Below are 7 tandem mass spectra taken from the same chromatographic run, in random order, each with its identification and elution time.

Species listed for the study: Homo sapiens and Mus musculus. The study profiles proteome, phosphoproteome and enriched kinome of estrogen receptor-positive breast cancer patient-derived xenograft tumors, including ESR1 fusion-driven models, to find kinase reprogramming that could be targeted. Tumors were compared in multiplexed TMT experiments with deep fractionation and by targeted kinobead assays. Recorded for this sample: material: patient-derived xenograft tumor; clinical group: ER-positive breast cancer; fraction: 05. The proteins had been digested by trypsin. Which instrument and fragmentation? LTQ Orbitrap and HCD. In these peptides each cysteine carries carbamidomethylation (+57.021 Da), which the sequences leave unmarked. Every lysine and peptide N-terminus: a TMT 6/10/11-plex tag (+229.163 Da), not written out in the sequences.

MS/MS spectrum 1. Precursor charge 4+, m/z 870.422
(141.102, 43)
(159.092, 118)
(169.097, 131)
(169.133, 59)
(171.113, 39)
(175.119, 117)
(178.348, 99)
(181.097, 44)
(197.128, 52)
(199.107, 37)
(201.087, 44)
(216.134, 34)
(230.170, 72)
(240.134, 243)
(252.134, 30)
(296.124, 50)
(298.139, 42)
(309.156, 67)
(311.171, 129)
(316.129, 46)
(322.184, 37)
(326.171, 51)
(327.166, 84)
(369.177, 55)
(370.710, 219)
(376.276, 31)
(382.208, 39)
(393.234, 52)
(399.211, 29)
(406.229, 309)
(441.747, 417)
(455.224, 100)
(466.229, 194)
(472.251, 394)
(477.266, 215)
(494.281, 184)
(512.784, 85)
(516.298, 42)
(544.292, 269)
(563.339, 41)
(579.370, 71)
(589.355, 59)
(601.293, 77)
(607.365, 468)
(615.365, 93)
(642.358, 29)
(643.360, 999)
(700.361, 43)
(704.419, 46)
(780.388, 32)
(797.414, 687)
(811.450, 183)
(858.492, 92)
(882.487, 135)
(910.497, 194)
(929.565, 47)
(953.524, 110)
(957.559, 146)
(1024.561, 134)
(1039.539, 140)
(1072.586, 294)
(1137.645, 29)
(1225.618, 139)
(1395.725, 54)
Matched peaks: 175.119 [y1], 472.251 [y4], 601.293 [y5], 700.361 [y6], 797.414 [y7], 399.211 [y7++], 910.497 [y8], 1039.539 [y9], 1225.618 [y10], 1395.725 [y12], 544.292 [b4], 643.360 [b5], 811.450 [b7], 882.487 [b8], 953.524 [b9], 1024.561 [b10], 1137.645 [b11], 455.224 [y4-NH3], 780.388 [y7-NH3], 516.298 [a4], 615.365 [a5], 141.102 [int PA-CO], 169.097 [int PA], 169.133 [int VP-CO], 171.113 [int AV], 197.128 [int VP], 201.087 [int AE], 240.134 [int PAA], 298.139 [int EPA], 311.171 [int PAAA], 316.129 [int WE], 326.171 [int PVE], 382.208 [int PAAAA], 159.092 [W immonium], 230.170 [cleaved tag]
Proposed sequence: EGGAVPAAAALGAEADDDSADGLWELPVEPAER
Confidence: almost certain
RT (min): 95.4

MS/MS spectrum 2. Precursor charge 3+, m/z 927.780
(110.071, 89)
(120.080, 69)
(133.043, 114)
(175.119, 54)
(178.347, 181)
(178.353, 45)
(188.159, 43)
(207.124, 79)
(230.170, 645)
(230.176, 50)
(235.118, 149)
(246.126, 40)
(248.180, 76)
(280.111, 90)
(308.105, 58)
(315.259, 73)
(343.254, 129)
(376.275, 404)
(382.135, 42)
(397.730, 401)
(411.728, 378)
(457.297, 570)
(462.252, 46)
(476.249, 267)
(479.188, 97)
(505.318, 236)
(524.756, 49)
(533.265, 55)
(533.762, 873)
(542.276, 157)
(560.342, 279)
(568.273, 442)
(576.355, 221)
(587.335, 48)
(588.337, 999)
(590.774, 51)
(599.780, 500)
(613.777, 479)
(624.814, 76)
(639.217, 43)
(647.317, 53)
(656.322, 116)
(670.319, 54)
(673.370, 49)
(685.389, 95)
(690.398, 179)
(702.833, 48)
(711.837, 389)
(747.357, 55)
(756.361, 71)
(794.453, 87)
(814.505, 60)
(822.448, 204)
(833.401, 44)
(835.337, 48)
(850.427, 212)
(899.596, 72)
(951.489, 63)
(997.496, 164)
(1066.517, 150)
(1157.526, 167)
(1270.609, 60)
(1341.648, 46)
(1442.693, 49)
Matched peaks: 376.275 [y1], 505.318 [y2], 576.355 [y3], 690.398 [y4], 850.427 [y5], 997.496 [y6], 1157.526 [y7], 1270.609 [y8], 1341.648 [y9], 1442.693 [y10], 343.254 [b1], 457.297 [b2], 588.337 [b3], 685.389 [b4], 822.448 [b5], 411.728 [b5++], 951.489 [b6], 476.249 [b6++], 1066.517 [b7], 533.762 [b7++], 613.777 [b8++], 670.319 [b9++], 756.361 [b11++], 673.370 [y4-NH3], 833.401 [y5-NH3], 524.756 [b7-H2O++], 711.837 [b10-H2O++], 747.357 [b11-H2O++], 315.259 [a1], 560.342 [a3], 794.453 [a5], 207.124 [int PH-CO], 235.118 [int PH], 280.111 [int CF-CO], 308.105 [int CF], 382.135 [int HED], 479.188 [int PHED], 639.217 [int PHEDC], 110.071 [H immonium], 120.080 [F immonium], 133.043 [C(cam) immonium], 230.170 [cleaved tag]
Proposed sequence: INMPHEDCITALCFCNAEK
Confidence: almost certain
RT (min): 75.3

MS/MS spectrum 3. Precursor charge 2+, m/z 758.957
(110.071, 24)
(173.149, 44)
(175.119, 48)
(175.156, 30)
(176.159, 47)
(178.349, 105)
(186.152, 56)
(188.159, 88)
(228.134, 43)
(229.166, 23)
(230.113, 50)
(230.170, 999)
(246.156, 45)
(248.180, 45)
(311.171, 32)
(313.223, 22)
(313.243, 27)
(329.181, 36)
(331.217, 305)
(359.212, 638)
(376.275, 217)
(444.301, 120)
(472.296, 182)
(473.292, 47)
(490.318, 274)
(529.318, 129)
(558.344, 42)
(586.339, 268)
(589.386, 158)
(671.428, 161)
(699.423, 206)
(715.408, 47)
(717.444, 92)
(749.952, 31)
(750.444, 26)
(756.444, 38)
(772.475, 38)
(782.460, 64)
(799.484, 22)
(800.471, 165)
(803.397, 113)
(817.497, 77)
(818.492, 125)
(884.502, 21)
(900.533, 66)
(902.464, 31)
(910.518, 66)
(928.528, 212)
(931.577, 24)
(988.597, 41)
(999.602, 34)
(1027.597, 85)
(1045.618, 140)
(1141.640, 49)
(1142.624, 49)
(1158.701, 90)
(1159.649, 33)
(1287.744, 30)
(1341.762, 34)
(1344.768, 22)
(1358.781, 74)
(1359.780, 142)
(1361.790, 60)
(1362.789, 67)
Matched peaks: 376.275 [y1], 490.318 [y2], 589.386 [y3], 717.444 [y4], 818.492 [y5], 931.577 [y6], 988.597 [y7], 1045.618 [y8], 1158.701 [y9], 359.212 [b1], 472.296 [b2], 529.318 [b3], 586.339 [b4], 699.423 [b5], 800.471 [b6], 928.528 [b7], 1027.597 [b8], 1141.640 [b9], 473.292 [y2-NH3], 782.460 [b6-H2O], 910.518 [b7-H2O], 331.217 [a1], 444.301 [a2], 558.344 [a4], 671.428 [a5], 772.475 [a6], 900.533 [a7], 999.602 [a8], 749.952 [precursor-H2O++], 750.444 [precursor-NH3++], 228.134 [int QV], 230.113 [int TQ], 311.171 [int TQV-H2O], 329.181 [int TQV], 230.170 [cleaved tag]
Proposed sequence: EIGGLTQVNK
Confidence: almost certain
RT (min): 52.6

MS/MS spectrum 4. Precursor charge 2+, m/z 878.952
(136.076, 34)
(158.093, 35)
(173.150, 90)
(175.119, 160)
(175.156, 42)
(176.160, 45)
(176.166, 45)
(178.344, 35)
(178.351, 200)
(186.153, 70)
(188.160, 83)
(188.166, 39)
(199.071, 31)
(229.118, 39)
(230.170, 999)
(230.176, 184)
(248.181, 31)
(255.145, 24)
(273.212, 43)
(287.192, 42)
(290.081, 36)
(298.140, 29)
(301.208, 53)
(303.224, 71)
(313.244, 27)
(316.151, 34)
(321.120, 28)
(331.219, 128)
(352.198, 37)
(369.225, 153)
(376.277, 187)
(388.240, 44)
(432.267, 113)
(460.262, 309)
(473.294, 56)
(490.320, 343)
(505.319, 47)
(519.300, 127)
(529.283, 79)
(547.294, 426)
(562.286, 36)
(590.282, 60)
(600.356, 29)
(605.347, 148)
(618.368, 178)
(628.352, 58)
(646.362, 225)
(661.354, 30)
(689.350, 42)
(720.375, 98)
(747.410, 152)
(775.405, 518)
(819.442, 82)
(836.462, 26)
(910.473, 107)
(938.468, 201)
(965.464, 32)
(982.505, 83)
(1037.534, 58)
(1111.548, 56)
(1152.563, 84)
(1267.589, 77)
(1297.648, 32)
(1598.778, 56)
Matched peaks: 376.277 [y1], 490.320 [y2], 605.347 [y3], 720.375 [y4], 819.442 [y5], 982.505 [y6], 1111.548 [y7], 1297.648 [y9], 331.219 [b1], 460.262 [b2], 547.294 [b3], 646.362 [b4], 775.405 [b5], 938.468 [b6], 1037.534 [b7], 1152.563 [b8], 1267.589 [b9], 473.294 [y2-NH3], 529.283 [b3-H2O], 628.352 [b4-H2O], 303.224 [a1], 432.267 [a2], 519.300 [a3], 618.368 [a4], 747.410 [a5], 910.473 [a6], 229.118 [int VE], 298.140 [int ESV-H2O], 316.151 [int ESV], 136.076 [Y immonium], 230.170 [cleaved tag]
Proposed sequence: TESVEYVDDNK
Confidence: almost certain
RT (min): 43.2

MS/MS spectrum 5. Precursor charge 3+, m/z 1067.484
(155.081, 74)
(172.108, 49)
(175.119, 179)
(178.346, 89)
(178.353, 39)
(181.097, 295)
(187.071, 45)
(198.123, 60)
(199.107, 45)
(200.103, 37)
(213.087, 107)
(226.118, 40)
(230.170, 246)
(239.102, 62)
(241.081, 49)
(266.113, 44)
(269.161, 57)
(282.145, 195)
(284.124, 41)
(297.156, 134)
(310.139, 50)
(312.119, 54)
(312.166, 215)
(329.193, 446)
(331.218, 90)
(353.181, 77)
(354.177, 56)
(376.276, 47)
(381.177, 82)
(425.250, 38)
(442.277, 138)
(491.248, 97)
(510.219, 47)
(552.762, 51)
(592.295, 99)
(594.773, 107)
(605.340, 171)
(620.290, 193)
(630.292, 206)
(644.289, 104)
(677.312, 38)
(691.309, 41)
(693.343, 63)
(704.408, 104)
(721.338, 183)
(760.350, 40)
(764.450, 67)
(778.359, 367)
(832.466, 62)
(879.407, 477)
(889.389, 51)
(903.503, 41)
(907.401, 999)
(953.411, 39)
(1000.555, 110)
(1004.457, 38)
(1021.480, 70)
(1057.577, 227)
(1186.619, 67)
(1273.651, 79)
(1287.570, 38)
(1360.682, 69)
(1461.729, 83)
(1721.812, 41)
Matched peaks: 175.119 [y1], 329.193 [y3], 442.277 [y4], 605.340 [y5], 704.408 [y6], 832.466 [y7], 903.503 [y8], 1000.555 [y9], 1057.577 [y10], 1186.619 [y11], 1273.651 [y12], 1360.682 [y13], 1461.729 [y14], 331.218 [b1], 491.248 [b2], 620.290 [b3], 721.338 [b4], 778.359 [b5], 907.401 [b6], 1004.457 [b7], 312.166 [y3-NH3], 425.250 [y4-NH3], 760.350 [b5-H2O], 889.389 [b6-H2O], 1287.570 [b10-CH4SO], 592.295 [a3], 693.343 [a4], 879.407 [a6], 155.081 [int GP], 172.108 [int AQ-CO], 187.071 [int GE], 200.103 [int AQ], 226.118 [int GPA], 266.113 [int GEP-H2O], 284.124 [int GEP], 297.156 [int PAQ], 354.177 [int GPAQ], 230.170 [cleaved tag]
Proposed sequence: TCETGEPM(ox)EAESGDTSSEGPAQVYLPGR
Confidence: highly likely
RT (min): 46.0

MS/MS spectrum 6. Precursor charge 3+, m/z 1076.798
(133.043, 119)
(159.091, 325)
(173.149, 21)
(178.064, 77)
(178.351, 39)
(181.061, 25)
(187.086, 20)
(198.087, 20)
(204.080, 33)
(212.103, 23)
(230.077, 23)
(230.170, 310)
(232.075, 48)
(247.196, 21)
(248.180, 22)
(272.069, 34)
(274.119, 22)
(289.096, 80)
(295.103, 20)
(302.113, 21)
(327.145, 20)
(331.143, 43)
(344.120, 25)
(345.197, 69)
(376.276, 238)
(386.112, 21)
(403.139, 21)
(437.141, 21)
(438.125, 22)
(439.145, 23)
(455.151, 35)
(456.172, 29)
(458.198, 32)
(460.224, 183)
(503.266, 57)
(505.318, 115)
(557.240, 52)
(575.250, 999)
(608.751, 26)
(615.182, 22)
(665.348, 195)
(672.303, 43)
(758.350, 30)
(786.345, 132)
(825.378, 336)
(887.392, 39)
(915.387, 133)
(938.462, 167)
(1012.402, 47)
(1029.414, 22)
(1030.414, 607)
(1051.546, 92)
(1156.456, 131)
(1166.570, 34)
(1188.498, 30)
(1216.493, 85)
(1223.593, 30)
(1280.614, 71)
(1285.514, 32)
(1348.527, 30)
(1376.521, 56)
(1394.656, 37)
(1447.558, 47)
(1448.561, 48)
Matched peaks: 376.276 [y1], 505.318 [y2], 665.348 [y3], 825.378 [y4], 938.462 [y5], 1051.546 [y6], 1166.570 [y7], 1223.593 [y8], 1280.614 [y9], 1394.656 [y10], 345.197 [b1], 460.224 [b2], 575.250 [b3], 672.303 [b4], 786.345 [b5], 915.387 [b6], 1030.414 [b7], 1216.493 [b8], 1376.521 [b9], 1447.558 [b10], 557.240 [b3-H2O], 1012.402 [b7-H2O], 758.350 [a5], 887.392 [a6], 1188.498 [a8], 1348.527 [a9], 204.080 [int CA-CO], 212.103 [int PN], 230.077 [int GGD], 232.075 [int CA], 274.119 [int LC], 289.096 [int CQ], 302.113 [int DW], 331.143 [int CAV], 344.120 [int NGGD], 403.139 [int CQN], 456.172 [int DPNE], 133.043 [C(cam) immonium], 159.091 [W immonium], 230.170 [cleaved tag], 1448.561 [b10 13C]
Proposed sequence: DDDPNEDWCAVCQNGGDLLCCEK
Confidence: almost certain
RT (min): 73.6

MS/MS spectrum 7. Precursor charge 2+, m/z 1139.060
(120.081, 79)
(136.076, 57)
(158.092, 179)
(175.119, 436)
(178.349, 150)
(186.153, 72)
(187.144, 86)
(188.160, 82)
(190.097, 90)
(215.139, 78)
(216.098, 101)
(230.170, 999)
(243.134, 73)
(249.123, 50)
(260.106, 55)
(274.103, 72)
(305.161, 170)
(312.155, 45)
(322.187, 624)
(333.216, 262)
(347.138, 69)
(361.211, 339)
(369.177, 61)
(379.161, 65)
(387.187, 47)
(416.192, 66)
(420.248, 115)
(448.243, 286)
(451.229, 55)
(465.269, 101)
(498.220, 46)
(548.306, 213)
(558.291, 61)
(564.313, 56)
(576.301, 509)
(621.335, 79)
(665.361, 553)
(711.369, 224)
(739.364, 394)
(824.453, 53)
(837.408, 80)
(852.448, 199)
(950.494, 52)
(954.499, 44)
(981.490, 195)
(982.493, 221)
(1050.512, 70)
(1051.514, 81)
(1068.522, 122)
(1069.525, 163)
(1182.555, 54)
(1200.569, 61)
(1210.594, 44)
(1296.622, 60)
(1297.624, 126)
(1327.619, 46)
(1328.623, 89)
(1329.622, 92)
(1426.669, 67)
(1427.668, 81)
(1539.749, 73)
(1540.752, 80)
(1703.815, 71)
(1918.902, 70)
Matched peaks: 175.119 [y1], 322.187 [y2], 451.229 [y3], 564.313 [y4], 665.361 [y5], 837.408 [y7], 950.494 [y8], 1296.622 [y11], 361.211 [b1], 448.243 [b2], 576.301 [b3], 739.364 [b4], 852.448 [b5], 981.490 [b6], 1068.522 [b7], 1327.619 [b9], 158.092 [y1-NH3], 305.161 [y2-NH3], 558.291 [b3-H2O], 1050.512 [b7-H2O], 333.216 [a1], 420.248 [a2], 548.306 [a3], 711.369 [a4], 824.453 [a5], 187.144 [int TI-CO], 215.139 [int TI], 216.098 [int SQ], 243.134 [int LE], 260.106 [int MQ], 274.103 [int GDT], 347.138 [int SMQ], 379.161 [int SQY], 387.187 [int IGDT], 120.081 [F immonium], 136.076 [Y immonium], 230.170 [cleaved tag], 982.493 [b6 13C], 1051.514 [b7-H2O 13C], 1069.525 [b7 13C]
Proposed sequence: MSQYLESMQIGDTIEFR
Confidence: almost certain
RT (min): 92.0